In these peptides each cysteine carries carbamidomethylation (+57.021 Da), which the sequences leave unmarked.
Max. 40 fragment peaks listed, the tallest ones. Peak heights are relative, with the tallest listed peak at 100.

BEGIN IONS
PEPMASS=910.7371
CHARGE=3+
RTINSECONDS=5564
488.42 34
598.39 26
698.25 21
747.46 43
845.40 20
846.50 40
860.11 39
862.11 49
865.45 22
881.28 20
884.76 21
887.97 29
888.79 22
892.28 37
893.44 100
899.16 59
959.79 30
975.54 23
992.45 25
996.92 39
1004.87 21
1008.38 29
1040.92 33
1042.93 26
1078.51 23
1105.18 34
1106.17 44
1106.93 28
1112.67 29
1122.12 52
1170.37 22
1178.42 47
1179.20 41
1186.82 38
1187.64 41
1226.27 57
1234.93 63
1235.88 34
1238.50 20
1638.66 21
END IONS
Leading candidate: DQIM[+15.9949]YAGNVGTADNWGCNMQIIDK (85%); else DQIMYAGNVGTADNW[+15.9949]GCNMQIIDK (5%)
Modified residues: oxidation on M4
Formula: C114H176N32O40S3
Error: +0.4 ppm
Intensity explained: 44%
Cleavages seen: 8 of 23
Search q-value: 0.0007
Termini: one end was not made by the enzyme
What each peak is for the first candidate: {"1234.93": "b22++", "1226.27": "b22-H2O++", "1122.12": "b20++", "862.11": "y15++", "1178.42": "b21++", "747.46": "y6", "1187.64": "y21++", "846.50": "b16-H2O++", "996.92": "y18++", "488.42": "y4", "959.79": "y17-H2O++ or y17-NH3++", "1008.38": "b9", "598.39": "y5-H2O", "992.45": "b18++", "1078.51": "y9", "881.28": "a8"}

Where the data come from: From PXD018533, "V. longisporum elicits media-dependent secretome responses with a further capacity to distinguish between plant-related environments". Sampled organism(s): Verticillium longisporum. Recorded for this sample: strain: Vl43; material: culture supernatant (exoproteome); medium: simulated xylem medium; time: 4 days in test medium after 4 days pre-culture. Cleavage enzyme: trypsin. Fragmentation by CID; spectra measured on LTQ Orbitrap Velos. Fragments were measured at unit resolution, so match them within 0.5 m/z.